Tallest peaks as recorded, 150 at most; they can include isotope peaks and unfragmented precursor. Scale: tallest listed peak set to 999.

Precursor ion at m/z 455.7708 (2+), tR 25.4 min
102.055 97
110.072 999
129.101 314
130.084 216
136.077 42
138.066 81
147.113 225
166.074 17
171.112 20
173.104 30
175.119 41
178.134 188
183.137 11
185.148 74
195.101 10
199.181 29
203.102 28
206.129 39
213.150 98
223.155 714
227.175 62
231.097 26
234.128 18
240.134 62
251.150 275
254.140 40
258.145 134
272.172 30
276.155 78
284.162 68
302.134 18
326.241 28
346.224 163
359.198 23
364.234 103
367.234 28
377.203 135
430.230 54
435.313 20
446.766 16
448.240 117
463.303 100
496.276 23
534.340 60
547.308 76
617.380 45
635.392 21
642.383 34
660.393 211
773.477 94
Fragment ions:
ion	m/z
y(1) +K	147.113
y(2) +E	276.155
y(3) +T	377.203
y(4) +A	448.240
y(5) +V	547.308
y(6) +L	660.393
y(7) +I	773.477
b(2) +HI	251.150
b(3) +L	364.234
b(4) +V	463.303
b(5) +A	534.340
b(6) +T	635.392
y(1)-H2O	129.101
y(1)-NH3	130.084
y(2)-H2O	258.145
y(4)-H2O	430.230
y(6)-H2O	642.383
b(3)-H2O	346.224
b(6)-H2O	617.380
a(2)	223.155
precursor-H2O++	446.766
internal-VA	171.112
internal-IL-CO	199.181
internal-TE-CO	203.102
internal-IL	227.175
internal-TE	231.097
internal-ATE	302.134
immonium E	102.055
immonium H	110.072
Possible peptides:
- HILVATEK (confidence 0.99)
PTMs: none | Molecular formula: C41H71N11O12 | Calculated monoisotopic mass: 909.5284 Da | Precursor mass error: -1.4 ppm | Bond coverage: 7 of 7 | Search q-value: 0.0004 | Organism: Campylobacter jejuni | Residues the ladder does not order: none

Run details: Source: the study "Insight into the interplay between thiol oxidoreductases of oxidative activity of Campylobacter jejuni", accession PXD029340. Source organism: Campylobacter jejuni subsp. jejuni 81116. Conditions of this sample: strain: 81116; genome: CP000814; material: cells; extract: periplasmic proteins (osmotic shock, TCA precipitation); medium: BHI with 5% fetal bovine serum; time: 16-18 h; setting: microaerobic, 37 °C. Enzyme used for proteolysis: trypsin. Measured on Q Exactive.